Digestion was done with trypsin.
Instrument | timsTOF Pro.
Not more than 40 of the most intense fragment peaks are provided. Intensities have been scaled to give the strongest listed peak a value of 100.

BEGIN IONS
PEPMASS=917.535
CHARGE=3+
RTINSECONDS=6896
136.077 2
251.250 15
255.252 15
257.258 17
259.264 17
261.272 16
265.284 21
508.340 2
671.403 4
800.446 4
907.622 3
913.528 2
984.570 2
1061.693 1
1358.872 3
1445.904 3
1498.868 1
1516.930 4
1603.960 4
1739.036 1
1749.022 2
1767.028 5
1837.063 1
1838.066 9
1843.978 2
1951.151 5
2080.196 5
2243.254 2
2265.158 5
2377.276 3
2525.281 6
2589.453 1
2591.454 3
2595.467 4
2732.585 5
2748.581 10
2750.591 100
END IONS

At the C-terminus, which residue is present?
Residue: lysine (K).

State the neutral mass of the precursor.
2749.583 Da, obtained as 3 × (m/z − 1.00728).

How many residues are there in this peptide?
Residues: 18.

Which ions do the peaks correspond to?
136.077 (immonium Y), 508.340 (y2), 671.403 (y3), 800.446 (y4), 907.622 (b3), 913.528 (y5), 984.570 (y6), 1061.693 (b5), 1358.872 (b8), 1445.904 (b9), 1516.930 (b10), 1603.960 (b11), 1739.036 (a12), 1749.022 (b12-H2O), 1767.028 (b12), 1838.066 (b13), 1843.978 (y15), 1951.151 (b14), 2080.196 (b15), 2243.254 (b16), 2750.591 (precursor)

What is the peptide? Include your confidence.
#1 [TMTpro]-GK[TMTpro]LPGPTVSASYALEYGK[TMTpro]	99%

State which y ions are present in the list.
y2, y3, y4, y5, y6 and y15.

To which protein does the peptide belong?
Adenine phosphoribosyltransferase (APRT, P47952), residues 90 to 107 (shared; other genes: 1).

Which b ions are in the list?
b3, b5, b8, b9, b10, b11, b12, b13, b14, b15 and b16.

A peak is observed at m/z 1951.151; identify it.
That's b14 at m/z 1951.151, in other words the first 14 residues (GKLPGPTVSASYAL), charge 1+.